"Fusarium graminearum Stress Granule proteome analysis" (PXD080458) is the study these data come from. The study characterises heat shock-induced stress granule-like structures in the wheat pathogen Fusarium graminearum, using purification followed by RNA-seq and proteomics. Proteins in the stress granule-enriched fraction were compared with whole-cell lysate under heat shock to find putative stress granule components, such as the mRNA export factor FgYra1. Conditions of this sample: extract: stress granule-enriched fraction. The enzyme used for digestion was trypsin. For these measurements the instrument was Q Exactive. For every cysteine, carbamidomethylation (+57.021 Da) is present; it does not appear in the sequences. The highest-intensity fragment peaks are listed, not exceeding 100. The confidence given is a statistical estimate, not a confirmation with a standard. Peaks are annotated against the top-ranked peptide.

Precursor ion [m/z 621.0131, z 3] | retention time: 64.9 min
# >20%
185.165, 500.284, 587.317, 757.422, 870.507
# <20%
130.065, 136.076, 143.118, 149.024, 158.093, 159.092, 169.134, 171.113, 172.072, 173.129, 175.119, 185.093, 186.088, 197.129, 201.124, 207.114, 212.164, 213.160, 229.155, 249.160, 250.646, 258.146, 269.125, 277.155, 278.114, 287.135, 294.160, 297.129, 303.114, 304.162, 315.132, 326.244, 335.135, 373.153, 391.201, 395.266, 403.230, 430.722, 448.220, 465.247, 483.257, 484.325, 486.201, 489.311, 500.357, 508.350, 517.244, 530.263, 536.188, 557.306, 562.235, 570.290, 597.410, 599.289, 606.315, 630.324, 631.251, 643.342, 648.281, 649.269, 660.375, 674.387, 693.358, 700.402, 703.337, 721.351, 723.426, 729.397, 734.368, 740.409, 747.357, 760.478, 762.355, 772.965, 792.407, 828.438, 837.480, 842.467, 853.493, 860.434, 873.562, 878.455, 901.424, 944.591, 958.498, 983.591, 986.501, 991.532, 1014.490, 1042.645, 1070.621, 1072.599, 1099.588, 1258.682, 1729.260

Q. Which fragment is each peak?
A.
175.119: y1 +R
304.162: y2 +E
403.230: y3 +V
500.284: y4 +P
250.646: y4^2
587.317: y5 +S
294.160: y5^2
700.402: y6 +L
757.422: y7 +G
870.507: y8 +L
983.591: y9 +L
1070.621: y10 +S
1258.682: y12 +GM
213.160: b2 +IV
326.244: b3 +L
489.311: b4 +Y
660.375: b6 +NG
878.455: b8 +MS
991.532: b9 +L
158.093: y1-17
287.135: y2-17
483.257: y4-17
570.290: y5-17
643.342: b6-17
860.434: b8-18
185.165: a2
143.118: int. LG-28
169.134: int. PV-28
171.113: int. LG
172.072: int. NG
173.129: int. SL-28
185.093: int. SP
197.129: int. PV
201.124: int. SL
249.160: int. LY-28
258.146: int. GLS
277.155: int. LY
278.114: int. YN
303.114: int. NGM
335.135: int. YNG
391.201: int. LYN
448.220: int. LYNG
136.076: Y immonium

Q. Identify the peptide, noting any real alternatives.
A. IVLYNGMSLLGLSPVER
Conf.: almost certain

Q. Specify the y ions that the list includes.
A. y1, y2, y3, y4, y5, y6, y7, y8, y9, y10 and y12.

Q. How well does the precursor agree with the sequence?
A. The m/z calculates to 621.0132, so the error is -0.2 ppm.

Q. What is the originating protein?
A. arginine--tRNA ligase (FUG_LOCUS323953, A0A4E9DTH3, Gibberella zeae), residues 1154 to 1170.

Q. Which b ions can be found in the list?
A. b2, b3, b4, b6, b8 and b9.